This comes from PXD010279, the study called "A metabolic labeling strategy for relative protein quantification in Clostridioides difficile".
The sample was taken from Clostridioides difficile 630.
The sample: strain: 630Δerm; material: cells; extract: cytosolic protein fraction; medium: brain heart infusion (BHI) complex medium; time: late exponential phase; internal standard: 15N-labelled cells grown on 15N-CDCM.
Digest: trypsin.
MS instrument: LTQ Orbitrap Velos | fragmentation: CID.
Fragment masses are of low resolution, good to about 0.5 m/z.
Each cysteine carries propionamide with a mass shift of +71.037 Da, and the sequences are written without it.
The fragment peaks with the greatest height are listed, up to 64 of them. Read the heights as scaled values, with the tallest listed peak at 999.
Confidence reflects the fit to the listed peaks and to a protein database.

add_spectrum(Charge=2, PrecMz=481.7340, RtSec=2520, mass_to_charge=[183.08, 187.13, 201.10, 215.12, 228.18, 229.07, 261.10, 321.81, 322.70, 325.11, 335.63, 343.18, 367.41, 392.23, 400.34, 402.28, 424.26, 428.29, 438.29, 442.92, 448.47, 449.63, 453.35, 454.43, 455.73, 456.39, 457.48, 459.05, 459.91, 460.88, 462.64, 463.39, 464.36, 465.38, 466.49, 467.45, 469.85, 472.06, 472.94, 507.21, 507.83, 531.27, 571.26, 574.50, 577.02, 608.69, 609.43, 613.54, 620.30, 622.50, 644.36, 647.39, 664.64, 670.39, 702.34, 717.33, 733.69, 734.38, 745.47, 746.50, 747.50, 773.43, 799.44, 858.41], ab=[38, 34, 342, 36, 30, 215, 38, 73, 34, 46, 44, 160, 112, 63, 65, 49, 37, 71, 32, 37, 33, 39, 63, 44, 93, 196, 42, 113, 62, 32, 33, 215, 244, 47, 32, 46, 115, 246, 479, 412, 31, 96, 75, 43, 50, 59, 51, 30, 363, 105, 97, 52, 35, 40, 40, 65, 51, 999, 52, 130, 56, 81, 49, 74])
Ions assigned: 261.10 = y2, 392.23 = y3, 507.21 = y4, 620.30 = y5, 734.38 = y6, 424.26 = y7 2+, 229.07 = b2, 343.18 = b3, 571.26 = b5, 702.34 = b6, 717.33 = y6-NH3, 325.11 = b3-H2O, 438.29 = b4-H2O, 201.10 = a2, 428.29 = a4, 472.94 = p-H2O 2+
Proposed peptide: DLNIDMNK
Reliability: 0.99
Lower-ranked matches: -
Modified residues: none
Chemical formula: C39H67N11O15S
Theoretical neutral mass: 961.4539 Da
Error: -0.5 ppm
Intensity explained: 50%
Backbone bonds with an ion: 6 of 7
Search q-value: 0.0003
From protein: Acetyl-CoA acetyltransferase (thlA, Q18AR0)
Residues: 329-336
Neutral mass: 961.453 Da